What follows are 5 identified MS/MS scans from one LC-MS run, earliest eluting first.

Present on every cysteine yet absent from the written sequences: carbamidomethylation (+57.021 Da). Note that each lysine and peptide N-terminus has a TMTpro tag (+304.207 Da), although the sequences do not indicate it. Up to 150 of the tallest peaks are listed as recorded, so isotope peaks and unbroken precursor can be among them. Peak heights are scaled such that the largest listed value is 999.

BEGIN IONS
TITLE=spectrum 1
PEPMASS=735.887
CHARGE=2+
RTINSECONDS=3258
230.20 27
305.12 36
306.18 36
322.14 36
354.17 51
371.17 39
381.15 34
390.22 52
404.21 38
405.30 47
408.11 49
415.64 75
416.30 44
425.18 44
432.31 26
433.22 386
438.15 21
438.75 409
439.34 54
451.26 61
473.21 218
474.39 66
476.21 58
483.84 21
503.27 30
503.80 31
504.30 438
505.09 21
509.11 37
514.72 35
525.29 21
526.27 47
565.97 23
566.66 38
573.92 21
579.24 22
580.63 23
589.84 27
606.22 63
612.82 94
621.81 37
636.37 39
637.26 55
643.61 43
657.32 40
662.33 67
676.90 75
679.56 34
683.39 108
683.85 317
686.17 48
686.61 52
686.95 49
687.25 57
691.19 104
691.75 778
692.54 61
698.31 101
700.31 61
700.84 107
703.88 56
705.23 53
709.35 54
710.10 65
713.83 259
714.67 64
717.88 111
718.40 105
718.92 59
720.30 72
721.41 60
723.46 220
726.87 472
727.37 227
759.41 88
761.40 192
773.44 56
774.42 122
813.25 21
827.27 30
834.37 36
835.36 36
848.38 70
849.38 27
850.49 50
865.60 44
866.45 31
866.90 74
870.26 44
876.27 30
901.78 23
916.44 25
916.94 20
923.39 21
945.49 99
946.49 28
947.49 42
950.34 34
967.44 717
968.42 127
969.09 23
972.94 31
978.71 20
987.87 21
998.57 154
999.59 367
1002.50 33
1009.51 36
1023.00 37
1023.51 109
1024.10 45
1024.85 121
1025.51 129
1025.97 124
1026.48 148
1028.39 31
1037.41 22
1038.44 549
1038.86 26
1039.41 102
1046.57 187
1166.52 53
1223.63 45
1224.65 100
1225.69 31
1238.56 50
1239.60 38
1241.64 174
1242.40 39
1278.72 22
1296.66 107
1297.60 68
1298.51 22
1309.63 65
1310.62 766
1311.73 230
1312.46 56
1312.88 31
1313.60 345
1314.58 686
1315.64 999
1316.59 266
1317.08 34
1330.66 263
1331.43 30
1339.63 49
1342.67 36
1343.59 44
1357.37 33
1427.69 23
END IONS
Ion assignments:
425.18 → y3 +YSR
526.27 → y4 +T
967.44 → y8
1038.44 → y9 +A
433.22 → b1 +Q
504.30 → b2 +A
759.41 → b5 +PGT
945.49 → b6 +W
1046.57 → b7 +T
1296.66 → b9 +YS
1278.72 → b9-H2O
405.30 → a1
726.87 → precursor-H2O²⁺
946.49 → b6 isotope
968.42 → y8 isotope
1297.60 → b9 isotope
Match: QAPGTWTYSR, 99%
Modifications: only the fixed ones

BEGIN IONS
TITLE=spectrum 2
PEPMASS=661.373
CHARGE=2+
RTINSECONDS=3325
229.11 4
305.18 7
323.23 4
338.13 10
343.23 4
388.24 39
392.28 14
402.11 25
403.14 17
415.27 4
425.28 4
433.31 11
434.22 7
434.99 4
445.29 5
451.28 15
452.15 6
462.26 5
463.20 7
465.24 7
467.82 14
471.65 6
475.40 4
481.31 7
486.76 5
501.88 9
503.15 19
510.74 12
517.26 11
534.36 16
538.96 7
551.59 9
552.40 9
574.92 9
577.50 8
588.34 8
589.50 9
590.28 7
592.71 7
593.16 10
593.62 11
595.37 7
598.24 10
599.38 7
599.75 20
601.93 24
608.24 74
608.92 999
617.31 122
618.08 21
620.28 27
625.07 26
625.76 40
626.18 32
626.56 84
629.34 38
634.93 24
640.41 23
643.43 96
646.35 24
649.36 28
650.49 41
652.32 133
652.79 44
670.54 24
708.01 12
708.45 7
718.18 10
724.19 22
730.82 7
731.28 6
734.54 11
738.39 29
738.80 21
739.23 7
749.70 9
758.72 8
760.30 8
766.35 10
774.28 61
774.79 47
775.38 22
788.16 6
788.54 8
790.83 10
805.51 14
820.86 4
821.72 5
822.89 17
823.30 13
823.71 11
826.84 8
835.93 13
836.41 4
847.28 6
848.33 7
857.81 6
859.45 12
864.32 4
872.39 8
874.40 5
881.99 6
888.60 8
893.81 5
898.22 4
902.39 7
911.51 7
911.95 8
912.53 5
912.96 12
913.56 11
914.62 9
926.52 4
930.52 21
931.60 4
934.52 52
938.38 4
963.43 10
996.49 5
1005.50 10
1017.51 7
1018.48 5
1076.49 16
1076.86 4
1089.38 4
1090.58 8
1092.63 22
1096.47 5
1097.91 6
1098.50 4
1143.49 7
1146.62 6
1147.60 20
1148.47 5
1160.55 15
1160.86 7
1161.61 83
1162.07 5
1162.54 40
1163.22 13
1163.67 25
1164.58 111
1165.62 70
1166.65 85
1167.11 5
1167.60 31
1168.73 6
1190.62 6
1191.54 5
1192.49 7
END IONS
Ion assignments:
388.24 → y4
930.52 → y10
934.52 → b7
652.32 → precursor-H2O²⁺
931.60 → y10 isotope
Match: SAASLAEAAAR, 90%
Modifications: only the fixed ones

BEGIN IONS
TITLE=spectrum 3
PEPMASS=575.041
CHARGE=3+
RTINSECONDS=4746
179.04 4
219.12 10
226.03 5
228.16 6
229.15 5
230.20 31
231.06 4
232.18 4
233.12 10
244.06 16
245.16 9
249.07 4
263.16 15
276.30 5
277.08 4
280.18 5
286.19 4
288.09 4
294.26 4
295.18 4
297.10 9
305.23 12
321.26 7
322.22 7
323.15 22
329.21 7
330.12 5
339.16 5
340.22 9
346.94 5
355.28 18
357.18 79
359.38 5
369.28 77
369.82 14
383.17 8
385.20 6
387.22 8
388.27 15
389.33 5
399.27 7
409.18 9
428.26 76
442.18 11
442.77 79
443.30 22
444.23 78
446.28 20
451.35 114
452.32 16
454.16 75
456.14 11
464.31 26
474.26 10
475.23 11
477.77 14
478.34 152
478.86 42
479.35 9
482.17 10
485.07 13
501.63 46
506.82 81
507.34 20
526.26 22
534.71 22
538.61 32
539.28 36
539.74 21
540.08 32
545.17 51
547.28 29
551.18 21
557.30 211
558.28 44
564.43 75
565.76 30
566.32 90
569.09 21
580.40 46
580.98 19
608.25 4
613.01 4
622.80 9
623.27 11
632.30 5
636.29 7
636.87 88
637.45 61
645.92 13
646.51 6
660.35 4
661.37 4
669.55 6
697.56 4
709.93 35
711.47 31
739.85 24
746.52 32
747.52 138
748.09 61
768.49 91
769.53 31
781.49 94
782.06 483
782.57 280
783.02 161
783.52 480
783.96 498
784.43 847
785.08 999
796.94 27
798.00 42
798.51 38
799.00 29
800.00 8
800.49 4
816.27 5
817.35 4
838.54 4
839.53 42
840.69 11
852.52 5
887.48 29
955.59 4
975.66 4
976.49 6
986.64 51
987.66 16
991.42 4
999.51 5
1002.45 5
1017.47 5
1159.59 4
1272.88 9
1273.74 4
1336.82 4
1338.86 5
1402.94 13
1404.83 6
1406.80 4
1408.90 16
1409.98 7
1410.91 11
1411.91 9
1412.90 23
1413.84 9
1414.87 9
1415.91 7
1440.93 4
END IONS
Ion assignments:
451.35 → y1 +K
564.43 → y2 +L
711.47 → y3 +F
768.49 → y4 +G
839.53 → y5 +A
986.64 → y6 +F
369.28 → b1²⁺ +K
442.77 → b2²⁺ +F
478.34 → b3²⁺ +A
506.82 → b4²⁺ +G
580.40 → b5²⁺ +F
636.87 → b6²⁺ +L
452.32 → y1 isotope
769.53 → y4 isotope
840.69 → y5 isotope
987.66 → y6 isotope
Match: KFAGFLK, 90%
Modifications: only the fixed ones

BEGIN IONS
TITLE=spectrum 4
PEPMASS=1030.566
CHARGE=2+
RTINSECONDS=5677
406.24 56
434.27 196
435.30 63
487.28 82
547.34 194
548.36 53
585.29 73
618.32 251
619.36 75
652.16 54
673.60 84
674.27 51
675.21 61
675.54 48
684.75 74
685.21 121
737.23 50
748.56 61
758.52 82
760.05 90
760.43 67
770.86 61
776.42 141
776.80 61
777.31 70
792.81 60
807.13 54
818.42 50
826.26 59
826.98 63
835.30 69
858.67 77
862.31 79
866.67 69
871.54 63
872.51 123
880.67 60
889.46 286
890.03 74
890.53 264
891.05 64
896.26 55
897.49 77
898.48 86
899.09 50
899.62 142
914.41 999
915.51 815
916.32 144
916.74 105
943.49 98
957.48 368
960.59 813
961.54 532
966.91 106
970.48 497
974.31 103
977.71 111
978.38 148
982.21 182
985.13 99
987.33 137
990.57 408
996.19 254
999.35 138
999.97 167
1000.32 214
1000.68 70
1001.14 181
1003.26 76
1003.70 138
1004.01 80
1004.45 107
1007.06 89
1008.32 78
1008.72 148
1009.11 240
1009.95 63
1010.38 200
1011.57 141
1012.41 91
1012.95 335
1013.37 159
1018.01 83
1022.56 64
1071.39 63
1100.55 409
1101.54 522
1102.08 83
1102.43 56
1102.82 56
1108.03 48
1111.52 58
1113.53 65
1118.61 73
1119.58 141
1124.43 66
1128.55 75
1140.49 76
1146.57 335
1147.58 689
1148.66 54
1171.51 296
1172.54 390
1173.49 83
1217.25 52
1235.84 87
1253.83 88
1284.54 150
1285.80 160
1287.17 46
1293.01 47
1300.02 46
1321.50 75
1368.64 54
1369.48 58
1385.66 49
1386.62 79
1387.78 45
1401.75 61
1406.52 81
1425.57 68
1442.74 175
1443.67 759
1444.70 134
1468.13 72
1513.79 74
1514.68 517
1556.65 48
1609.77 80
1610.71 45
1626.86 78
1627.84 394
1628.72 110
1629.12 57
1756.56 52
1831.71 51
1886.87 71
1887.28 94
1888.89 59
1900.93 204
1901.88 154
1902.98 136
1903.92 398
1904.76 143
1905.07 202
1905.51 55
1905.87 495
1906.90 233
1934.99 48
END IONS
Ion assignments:
487.28 → y4
760.43 → y6 +SW
914.41 → y8 +PG
1100.55 → y9 +W
1171.51 → y10 +A
1284.54 → y11 +L
1385.66 → y12 +T
1442.74 → y13 +G
1513.79 → y14 +A
1626.86 → y15 +L
434.27 → b1 +E
547.34 → b2 +L
618.32 → b3 +A
675.21 → b4 +G
776.42 → b5 +T
889.46 → b6 +L
960.59 → b7 +A
1146.57 → b8 +W
897.49 → y8-NH3
1368.64 → y12-NH3
1425.57 → y13-NH3
1609.77 → y15-NH3
871.54 → b6-H2O
1128.55 → b8-H2O
406.24 → a1
1118.61 → a8
435.30 → b1 isotope
548.36 → b2 isotope
619.36 → b3 isotope
961.54 → b7 isotope
1610.71 → y15-NH3 isotope
Match: ELAGTLAWPGSWQIAR, 99%
Modifications: only the fixed ones

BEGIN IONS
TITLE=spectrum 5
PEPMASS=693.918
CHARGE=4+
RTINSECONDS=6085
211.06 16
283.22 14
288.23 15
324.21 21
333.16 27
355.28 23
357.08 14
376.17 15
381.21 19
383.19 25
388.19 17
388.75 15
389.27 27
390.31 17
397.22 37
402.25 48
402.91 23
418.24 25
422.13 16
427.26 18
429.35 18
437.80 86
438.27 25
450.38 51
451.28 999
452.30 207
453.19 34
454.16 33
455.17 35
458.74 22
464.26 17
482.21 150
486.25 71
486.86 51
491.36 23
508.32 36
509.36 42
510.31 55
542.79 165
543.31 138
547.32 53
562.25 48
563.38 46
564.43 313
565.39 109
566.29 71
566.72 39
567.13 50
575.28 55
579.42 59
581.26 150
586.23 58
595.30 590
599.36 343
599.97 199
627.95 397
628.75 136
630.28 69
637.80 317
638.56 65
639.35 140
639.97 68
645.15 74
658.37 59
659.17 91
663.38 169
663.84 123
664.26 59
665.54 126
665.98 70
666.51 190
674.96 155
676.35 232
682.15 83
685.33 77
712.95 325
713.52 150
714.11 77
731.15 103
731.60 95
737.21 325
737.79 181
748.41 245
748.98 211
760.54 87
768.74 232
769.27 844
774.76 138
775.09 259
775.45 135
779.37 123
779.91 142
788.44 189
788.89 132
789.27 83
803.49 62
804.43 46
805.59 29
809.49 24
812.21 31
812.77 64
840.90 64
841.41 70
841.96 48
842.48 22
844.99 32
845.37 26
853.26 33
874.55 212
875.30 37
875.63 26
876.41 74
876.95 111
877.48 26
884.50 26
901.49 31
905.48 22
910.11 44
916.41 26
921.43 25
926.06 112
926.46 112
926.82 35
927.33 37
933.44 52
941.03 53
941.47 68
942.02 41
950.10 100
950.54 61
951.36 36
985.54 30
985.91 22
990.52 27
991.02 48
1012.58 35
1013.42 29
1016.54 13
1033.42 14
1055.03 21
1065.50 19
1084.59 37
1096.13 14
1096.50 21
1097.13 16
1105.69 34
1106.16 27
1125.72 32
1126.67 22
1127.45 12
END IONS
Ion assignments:
451.28 → y1 +K
564.43 → y2 +L
665.54 → y3 +T
639.35 → y9²⁺
674.96 → y10²⁺ +A
788.44 → y13²⁺ +GAV
950.10 → y16²⁺ +PLL
418.24 → b1 +L
562.25 → b3 +SG
874.55 → b6 +LQA
1084.59 → b8 +PL
599.36 → b9²⁺ +L
627.95 → b10²⁺ +G
663.38 → b11²⁺ +A
712.95 → b12²⁺ +V
748.41 → b13²⁺ +A
876.95 → b16²⁺ +QGA
926.06 → b17²⁺ +V
775.45 → y4-H2O or a5
452.30 → y1 isotope
565.39 → y2 isotope
Match: LSGLQAPLLGAVAQGAVEQTLK, 99%
Modifications: only the fixed ones

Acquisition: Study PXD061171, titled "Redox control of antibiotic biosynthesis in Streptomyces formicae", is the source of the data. The material is from Streptomyces formicae. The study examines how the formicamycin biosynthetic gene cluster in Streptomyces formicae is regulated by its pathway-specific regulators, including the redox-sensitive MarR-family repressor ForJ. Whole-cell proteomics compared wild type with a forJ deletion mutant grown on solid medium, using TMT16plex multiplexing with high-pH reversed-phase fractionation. Sample conditions: material: whole-cell biomass; medium: SFM agar; time: 5 days growth. The proteins were cleaved with trypsin. How were the spectra acquired? On Orbitrap Eclipse, using CID. Low-resolution MS/MS; allow 0.5 m/z on fragment masses.